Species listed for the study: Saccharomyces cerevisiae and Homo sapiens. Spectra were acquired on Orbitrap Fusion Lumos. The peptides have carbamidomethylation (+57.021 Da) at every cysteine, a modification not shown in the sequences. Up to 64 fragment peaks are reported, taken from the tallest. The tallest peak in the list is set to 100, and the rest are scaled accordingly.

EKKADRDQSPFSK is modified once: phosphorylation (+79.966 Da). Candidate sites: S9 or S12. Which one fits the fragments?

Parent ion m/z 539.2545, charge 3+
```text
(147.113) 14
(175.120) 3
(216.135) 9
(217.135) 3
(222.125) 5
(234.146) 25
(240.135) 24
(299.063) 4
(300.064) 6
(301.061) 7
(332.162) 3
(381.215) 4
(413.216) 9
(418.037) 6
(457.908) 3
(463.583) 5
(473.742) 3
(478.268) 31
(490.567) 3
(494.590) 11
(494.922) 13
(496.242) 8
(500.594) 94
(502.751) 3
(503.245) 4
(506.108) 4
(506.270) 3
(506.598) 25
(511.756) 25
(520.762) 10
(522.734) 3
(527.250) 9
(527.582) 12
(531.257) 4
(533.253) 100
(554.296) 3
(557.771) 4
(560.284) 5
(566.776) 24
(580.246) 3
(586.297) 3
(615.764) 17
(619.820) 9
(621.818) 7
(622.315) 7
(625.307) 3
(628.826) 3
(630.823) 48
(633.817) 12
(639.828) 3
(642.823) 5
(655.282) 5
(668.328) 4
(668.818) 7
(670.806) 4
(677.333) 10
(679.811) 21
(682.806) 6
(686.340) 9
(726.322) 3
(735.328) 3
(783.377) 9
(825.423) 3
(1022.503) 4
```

The answer is S9, corresponding to EKKADRDQS[Phospho]PFSK. On the basis of y2 at 234.146, y3 at 381.215 and y4 at 478.268, the site that fits is S9, not S12.

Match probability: 99%
Peak assignments:
533.253,p-H2O³⁺
630.823,y11-H3PO4²⁺
478.268,y4
506.598,p-H3PO4³⁺
234.146,y2
240.135,b2-H2O
566.776,y10-H3PO4²⁺
679.811,y11²⁺
615.764,y10²⁺
147.113,y1
520.762,b9-H3PO4²⁺
216.135,y2-H2O
686.340,b12-H3PO4²⁺
413.216,b7-H2O²⁺
496.242,y12³⁺
682.806,b11-H2O²⁺
642.823,b11-H3PO4²⁺
670.806,y11-H2O²⁺
531.257,y9-H3PO4²⁺
381.215,y3
580.246,y9²⁺
735.328,b12²⁺
726.322,b12-H2O²⁺
554.296,b5-H2O
332.162,internal PFS
825.423,b7-H2O
473.742,y8-H3PO4²⁺
217.135,y2-H2O isotope
522.734,y8²⁺